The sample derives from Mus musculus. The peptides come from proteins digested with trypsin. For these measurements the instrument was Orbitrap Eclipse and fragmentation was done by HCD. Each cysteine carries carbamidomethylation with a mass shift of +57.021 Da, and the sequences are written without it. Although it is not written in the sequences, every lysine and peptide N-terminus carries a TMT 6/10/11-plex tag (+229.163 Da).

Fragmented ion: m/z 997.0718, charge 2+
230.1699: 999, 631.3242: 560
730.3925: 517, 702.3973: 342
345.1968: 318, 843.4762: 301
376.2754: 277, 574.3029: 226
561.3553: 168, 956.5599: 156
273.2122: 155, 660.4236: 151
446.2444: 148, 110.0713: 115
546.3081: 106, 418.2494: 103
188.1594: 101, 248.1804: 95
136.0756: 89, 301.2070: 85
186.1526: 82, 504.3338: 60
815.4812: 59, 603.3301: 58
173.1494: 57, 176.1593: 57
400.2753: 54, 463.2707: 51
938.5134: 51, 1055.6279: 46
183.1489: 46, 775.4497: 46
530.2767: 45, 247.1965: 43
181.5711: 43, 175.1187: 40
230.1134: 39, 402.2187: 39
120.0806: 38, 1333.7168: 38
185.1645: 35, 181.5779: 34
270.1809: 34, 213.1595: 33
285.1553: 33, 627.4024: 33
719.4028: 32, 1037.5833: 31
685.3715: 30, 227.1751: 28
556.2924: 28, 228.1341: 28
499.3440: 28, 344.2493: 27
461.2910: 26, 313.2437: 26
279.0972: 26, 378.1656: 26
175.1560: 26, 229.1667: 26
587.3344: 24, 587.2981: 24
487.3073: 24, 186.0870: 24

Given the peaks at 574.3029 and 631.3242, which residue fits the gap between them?
Gap 57.0213: glycine (G), residue mass 57.0215.

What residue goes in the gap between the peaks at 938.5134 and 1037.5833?
The interval measures 99.0699 and matches valine (V), residue mass 99.0684.

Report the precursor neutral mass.
Taking the proton mass 1.00728 off the m/z and then multiplying by 2 gives 1992.129 Da.

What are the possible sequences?
DTQGVILVYDVGQK
How sure: very high

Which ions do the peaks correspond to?
136.0756 (Imm-Y), 185.1645 (VI-CO internal), 186.0870 (QG internal), 213.1595 (VI internal), 227.1751 (IL internal), 230.1134 (TQ internal), 230.1699 (cleaved tag), 270.1809 (GVI internal), 279.0972 (YD internal), 285.1553 (QGV internal), 345.1968 (b1), 376.2754 (y1), 378.1656 (VYD internal), 418.2494 (a2), 446.2444 (b2), 487.3073 (y2-NH3), 504.3338 (y2), 546.3081 (a3), 556.2924 (b3-H2O), 561.3553 (y3), 574.3029 (b3), 603.3301 (a4), 631.3242 (b4), 660.4236 (y4), 702.3973 (a5), 730.3925 (b5), 775.4497 (y5), 815.4812 (a6), 843.4762 (b6), 938.5134 (y6), 956.5599 (b7), 1037.5833 (y7), 1055.6279 (b8), 1333.7168 (b10)

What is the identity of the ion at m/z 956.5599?
The ion at m/z 956.5599 is b7, corresponding to the first 7 residues (DTQGVIL), charge 1+.